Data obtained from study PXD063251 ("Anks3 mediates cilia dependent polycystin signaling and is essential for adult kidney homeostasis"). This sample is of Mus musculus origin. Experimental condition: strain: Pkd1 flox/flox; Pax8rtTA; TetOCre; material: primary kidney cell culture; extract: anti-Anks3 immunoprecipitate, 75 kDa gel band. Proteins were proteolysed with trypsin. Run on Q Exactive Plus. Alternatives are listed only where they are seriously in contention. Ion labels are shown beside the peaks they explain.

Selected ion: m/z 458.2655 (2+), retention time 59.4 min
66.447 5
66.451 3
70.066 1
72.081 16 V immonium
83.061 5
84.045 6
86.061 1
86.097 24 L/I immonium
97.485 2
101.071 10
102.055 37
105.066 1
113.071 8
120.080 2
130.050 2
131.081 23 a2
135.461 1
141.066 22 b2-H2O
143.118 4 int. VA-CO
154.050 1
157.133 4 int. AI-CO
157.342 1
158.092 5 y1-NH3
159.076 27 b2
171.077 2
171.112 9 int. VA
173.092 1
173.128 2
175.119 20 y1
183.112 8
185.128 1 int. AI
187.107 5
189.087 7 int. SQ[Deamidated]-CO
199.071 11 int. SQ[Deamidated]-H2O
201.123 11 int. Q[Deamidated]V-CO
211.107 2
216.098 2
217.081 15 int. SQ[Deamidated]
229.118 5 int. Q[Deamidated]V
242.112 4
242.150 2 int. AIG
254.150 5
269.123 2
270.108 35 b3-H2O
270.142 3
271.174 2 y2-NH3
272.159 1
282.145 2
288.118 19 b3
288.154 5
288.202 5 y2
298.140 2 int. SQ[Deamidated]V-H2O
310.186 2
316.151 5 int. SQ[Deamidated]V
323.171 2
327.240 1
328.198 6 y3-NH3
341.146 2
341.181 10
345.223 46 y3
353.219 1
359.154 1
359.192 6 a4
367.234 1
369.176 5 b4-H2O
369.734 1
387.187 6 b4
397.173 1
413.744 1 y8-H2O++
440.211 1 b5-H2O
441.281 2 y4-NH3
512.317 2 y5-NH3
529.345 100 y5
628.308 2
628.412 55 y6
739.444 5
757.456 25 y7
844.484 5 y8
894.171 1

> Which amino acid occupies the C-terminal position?
The residue is arginine (R).

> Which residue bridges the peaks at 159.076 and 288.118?
For a gap of 129.042, the match is glutamine (Q) with deamidation, with residue mass 129.043.

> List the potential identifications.
ASQ[Deamidated]VAIGIR - firm

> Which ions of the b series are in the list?
b2, b3 and b4.